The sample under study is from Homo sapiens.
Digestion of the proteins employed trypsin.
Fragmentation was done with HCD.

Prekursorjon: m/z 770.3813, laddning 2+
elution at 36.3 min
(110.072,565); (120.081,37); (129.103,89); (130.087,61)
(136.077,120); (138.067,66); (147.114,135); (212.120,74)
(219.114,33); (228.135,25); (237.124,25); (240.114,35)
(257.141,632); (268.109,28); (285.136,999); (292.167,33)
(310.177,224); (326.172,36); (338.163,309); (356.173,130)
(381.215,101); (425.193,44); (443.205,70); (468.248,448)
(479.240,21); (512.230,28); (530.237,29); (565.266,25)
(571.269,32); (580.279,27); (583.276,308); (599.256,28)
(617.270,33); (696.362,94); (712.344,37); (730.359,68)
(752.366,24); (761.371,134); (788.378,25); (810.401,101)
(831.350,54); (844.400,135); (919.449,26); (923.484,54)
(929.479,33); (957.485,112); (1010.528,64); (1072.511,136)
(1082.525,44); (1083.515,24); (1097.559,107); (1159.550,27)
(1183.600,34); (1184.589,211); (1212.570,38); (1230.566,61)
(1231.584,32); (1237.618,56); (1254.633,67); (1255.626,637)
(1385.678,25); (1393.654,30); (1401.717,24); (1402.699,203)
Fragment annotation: y1 +K = 147.11, y2 +Y = 310.18, y3 +A = 381.22, y4 +S = 468.25, y5 +N(+0.98) = 583.28, y6 +L = 696.36, y7 +N = 810.40, y8 +L = 923.48, y9 +S = 1010.53, y10 +S = 1097.56, y11 +S = 1184.59, y12 +A = 1255.63, y13 +F = 1402.70, b2 +HF = 285.14, b3 +A = 356.17, b4 +S = 443.21, b5 +S = 530.24, b6 +S = 617.27, b7 +L = 730.36, b8 +N = 844.40, b9 +L = 957.49, b9^2+ = 479.24, b10 +N(+0.98) = 1072.51, b11 +S = 1159.55, b11^2+ = 580.28, b12 +A = 1230.57, b13 +Y = 1393.65, y1-18 = 129.10, y1-17 = 130.09, y2-18 = 292.17, y5-18 = 565.27, y12-18 = 1237.62, y13-17 = 1385.68, b3-18 = 338.16, b4-18 = 425.19, b5-18 = 512.23, b6-18 = 599.26, b7-18 = 712.34, b11-18^2+ = 571.27, b12-18 = 1212.57, a2 = 257.14, parent-18^2+ = 761.37, internal FA = 219.11, internal LN = 228.14, imm. H = 110.07, imm. F = 120.08, imm. Y = 136.08
Top candidate: HFASSSLNLN(+0.98)SAYK
ID confidence: 99%
Elemental formula: C68H102N18O23; Mass error: +7.5 ppm; Intensity explained: 91%; Bond coverage: 13 of 13; Protein match: Nocturnin (NOCT, Q9UK39); Protein positions: 336-349; Neutral mass: 1538.748 Da; Stretches of unproven order: none